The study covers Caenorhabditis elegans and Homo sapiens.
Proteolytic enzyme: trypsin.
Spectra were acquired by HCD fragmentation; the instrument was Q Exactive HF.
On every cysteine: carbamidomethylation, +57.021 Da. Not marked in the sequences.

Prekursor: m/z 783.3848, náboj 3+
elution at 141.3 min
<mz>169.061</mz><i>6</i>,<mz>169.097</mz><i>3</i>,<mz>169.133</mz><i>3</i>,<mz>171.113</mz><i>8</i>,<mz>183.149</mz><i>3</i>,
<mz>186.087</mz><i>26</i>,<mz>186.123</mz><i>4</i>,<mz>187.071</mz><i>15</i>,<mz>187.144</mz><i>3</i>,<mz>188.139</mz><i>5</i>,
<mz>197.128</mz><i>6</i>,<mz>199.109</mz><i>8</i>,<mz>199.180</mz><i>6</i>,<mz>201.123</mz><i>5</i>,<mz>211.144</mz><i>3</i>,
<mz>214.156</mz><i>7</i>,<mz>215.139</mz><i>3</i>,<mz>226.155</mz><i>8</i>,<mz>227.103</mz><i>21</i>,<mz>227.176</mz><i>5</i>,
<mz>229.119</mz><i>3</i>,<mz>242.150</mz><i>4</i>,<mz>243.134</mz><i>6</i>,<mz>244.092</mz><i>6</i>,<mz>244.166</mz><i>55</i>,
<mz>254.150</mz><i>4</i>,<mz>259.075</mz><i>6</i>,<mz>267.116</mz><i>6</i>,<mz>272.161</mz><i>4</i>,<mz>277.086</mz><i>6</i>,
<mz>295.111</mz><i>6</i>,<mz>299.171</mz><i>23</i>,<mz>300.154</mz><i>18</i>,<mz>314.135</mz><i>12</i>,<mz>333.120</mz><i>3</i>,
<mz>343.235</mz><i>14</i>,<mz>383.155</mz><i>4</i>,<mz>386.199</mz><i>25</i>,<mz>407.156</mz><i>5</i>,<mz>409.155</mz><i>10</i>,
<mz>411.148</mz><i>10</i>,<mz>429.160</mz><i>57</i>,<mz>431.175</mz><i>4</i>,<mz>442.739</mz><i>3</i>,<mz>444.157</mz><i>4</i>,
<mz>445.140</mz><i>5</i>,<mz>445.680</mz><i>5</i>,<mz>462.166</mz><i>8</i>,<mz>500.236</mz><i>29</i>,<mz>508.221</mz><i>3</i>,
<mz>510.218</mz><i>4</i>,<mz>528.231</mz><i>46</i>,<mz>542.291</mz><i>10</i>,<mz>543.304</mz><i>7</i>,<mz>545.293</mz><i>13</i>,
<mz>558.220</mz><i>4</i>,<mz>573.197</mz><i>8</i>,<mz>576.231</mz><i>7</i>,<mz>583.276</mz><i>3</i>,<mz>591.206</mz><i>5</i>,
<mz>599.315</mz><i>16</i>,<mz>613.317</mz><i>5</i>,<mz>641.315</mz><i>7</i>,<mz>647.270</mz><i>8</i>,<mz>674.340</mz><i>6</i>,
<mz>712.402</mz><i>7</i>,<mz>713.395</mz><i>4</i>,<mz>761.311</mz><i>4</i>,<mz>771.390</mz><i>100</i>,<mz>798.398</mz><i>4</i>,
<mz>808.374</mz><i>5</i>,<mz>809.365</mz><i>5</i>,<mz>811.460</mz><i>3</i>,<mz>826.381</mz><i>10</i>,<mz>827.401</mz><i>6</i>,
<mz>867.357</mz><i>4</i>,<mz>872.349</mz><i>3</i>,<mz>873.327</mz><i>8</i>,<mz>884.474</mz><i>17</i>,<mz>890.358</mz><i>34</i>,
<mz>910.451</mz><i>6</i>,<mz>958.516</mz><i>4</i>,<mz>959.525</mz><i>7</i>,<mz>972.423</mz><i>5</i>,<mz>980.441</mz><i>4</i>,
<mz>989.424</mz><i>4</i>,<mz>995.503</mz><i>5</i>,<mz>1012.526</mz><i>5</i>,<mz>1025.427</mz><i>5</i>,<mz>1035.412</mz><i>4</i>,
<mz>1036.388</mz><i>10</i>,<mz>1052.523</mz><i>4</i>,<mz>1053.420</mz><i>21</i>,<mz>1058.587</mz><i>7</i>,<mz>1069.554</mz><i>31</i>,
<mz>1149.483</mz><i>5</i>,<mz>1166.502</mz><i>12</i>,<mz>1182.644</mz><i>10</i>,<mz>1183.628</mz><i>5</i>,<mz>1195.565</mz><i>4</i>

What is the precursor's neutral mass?
First m/z − 1.00728, then × 3: 2347.133 Da.

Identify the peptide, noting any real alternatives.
{"DAIEM(+15.99)ANEYLIGQLPESDVPK": 0.99}

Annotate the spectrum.
169.061 (b(2)-H2O), 169.133 (internal-VP-CO), 171.113 (internal-IG), 183.149 (internal-LP-CO), 186.087 (internal-AN), 187.071 (b(2)), 197.128 (internal-VP), 199.109 (internal-PE-CO), 199.180 (internal-LI-CO), 211.144 (internal-LP), 214.156 (internal-QL-CO), 215.139 (internal-IE-CO), 226.155 (y(2)-H2O), 227.103 (internal-PE), 227.176 (internal-LI), 242.150 (internal-QL), 243.134 (internal-IE), 244.092 (internal-NE), 244.166 (y(2)), 259.075 (internal-EM(+15.99)-H2O), 272.161 (a(3)), 277.086 (internal-EM(+15.99)), 299.171 (internal-IGQ), 300.154 (b(3)), 314.135 (internal-PES), 333.120 (internal-M(+15.99)AN), 343.235 (y(3)), 386.199 (y(7) 2+), 407.156 (internal-NEY), 429.160 (internal-PESD), 431.175 (internal-ESDV), 442.739 (y(8) 2+), 462.166 (internal-EM(+15.99)AN), 528.231 (internal-PESDV), 545.293 (y(5)), 558.220 (b(5)-H2O), 576.231 (b(5)), 583.276 (b(6)-CH4SO), 647.270 (b(6)), 674.340 (y(6)), 761.311 (b(7)), 771.390 (y(7)), 872.349 (b(8)-H2O), 873.327 (b(8)-NH3), 884.474 (y(8)), 890.358 (b(8)), 989.424 (b(9)-CH4SO), 995.503 (y(9)-NH3), 1012.526 (y(9)), 1025.427 (a(9)), 1035.412 (b(9)-H2O), 1036.388 (b(9)-NH3), 1052.523 (y(10)-NH3), 1053.420 (b(9)), 1069.554 (y(10)), 1149.483 (b(10)-NH3), 1166.502 (b(10)), 1182.644 (y(11))

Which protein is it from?
Cytochrome b5 heme-binding domain-containing protein (cytb-5.2, O01816, Caenorhabditis elegans), residues 69 to 89.

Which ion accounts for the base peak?
m/z 771.390 is y(7): the last 7 residues (PESDVPK), charge 1+.